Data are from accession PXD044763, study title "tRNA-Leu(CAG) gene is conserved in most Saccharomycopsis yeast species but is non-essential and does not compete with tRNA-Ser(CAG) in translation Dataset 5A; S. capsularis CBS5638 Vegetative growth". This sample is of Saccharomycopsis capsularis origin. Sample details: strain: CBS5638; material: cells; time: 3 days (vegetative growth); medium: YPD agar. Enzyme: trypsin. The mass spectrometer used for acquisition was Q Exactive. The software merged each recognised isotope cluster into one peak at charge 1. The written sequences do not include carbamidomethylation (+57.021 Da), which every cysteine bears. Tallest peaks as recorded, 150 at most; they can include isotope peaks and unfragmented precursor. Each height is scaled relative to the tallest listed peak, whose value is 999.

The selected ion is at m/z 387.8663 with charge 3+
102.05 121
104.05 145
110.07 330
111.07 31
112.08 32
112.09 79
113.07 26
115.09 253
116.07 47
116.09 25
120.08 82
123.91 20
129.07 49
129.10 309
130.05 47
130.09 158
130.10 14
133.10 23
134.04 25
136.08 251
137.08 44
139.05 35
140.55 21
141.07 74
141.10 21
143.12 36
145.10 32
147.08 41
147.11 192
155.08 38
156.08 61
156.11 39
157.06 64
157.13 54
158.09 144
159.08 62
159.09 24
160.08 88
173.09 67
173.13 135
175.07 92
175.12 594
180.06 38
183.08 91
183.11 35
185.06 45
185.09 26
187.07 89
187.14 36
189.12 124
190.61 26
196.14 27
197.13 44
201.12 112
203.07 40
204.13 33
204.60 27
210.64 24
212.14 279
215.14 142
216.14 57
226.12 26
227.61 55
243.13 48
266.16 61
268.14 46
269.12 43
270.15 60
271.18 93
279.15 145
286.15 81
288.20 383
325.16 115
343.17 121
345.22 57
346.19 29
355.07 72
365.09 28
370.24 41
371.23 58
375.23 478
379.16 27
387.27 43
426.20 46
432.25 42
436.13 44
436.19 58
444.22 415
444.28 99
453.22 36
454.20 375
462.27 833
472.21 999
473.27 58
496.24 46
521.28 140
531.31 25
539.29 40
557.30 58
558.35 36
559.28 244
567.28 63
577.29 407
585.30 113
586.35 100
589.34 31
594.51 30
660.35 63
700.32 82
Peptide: ERGELDSSLR
Est. probability: 0.99
Alternative assignments: nothing close
Elemental formula: C46H80N16O19; Monoisotopic mass: 1160.5786 Da; Intensity explained: 57%; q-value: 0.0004; Order taken from the database: E1-R2
Peaks accounted for: a(1) at 102.05 | Imm-R-NH3 at 112.09 | int. SS-CO at 147.08 | int. SS-H2O at 157.06 | y(1)-NH3 at 158.09 | int. GE-CO at 159.08 | int. SL-CO at 173.13 | int. SS at 175.07 | y(1) at 175.12 | int. SL-H2O at 183.11 | int. DS-H2O at 185.06 | int. GE at 187.07 | int. SL at 201.12 | int. DS at 203.07 | int. EL-CO at 215.14 | b(4)-H2O++ at 227.61 | int. EL at 243.13 | b(2)-H2O at 268.14 | b(2)-NH3 at 269.12 | y(2)-NH3 at 271.18 | b(2) at 286.15 | y(2) at 288.20 | b(3)-H2O at 325.16 | b(3) at 343.17 | y(3) at 375.23 | a(4) at 444.22 | b(4)-H2O at 454.20 | y(4) at 462.27 | b(4) at 472.21 | a(5) at 557.30 | y(5)-H2O at 559.28 | b(5)-H2O at 567.28 | y(5) at 577.29 | b(5) at 585.30 | b(6) at 700.32